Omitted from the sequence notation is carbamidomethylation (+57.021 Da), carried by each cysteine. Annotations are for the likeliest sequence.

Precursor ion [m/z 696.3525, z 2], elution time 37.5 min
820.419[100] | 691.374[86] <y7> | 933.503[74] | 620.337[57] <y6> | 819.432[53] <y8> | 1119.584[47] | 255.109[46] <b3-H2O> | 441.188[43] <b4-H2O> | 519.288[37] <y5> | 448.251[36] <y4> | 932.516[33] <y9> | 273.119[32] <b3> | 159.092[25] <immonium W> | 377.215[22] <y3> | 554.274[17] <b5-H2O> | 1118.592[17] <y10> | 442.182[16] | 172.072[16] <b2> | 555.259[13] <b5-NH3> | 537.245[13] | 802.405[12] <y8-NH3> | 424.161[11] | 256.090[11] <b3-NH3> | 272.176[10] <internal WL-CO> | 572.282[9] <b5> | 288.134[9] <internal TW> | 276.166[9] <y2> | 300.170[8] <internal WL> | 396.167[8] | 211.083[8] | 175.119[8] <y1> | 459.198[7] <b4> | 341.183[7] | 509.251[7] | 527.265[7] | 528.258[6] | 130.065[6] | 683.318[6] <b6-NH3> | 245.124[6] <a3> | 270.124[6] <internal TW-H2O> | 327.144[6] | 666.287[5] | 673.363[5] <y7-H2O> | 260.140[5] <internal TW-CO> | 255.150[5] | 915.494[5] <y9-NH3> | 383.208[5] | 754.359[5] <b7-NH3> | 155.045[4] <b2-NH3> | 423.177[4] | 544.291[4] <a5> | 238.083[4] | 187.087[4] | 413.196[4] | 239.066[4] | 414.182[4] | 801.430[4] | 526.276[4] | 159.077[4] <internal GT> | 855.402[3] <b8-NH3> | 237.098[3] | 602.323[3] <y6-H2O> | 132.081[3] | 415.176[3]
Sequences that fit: {"NGTWLQATAATTR via the M+1 peak": "likely", "NGTWLQ[+0.9840]ATAATTR": "long shot"}
The 1 Da shift has two readings: isotope or deamidation.
Protein match: Diphthine methyltransferase (DPH7, Q9BTV6)
Species: Homo sapiens
Precursor neutral mass: 1390.690 Da (M+1 peak)

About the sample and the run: Derived from Homo sapiens. Digested with trypsin. Fragmentation used: HCD.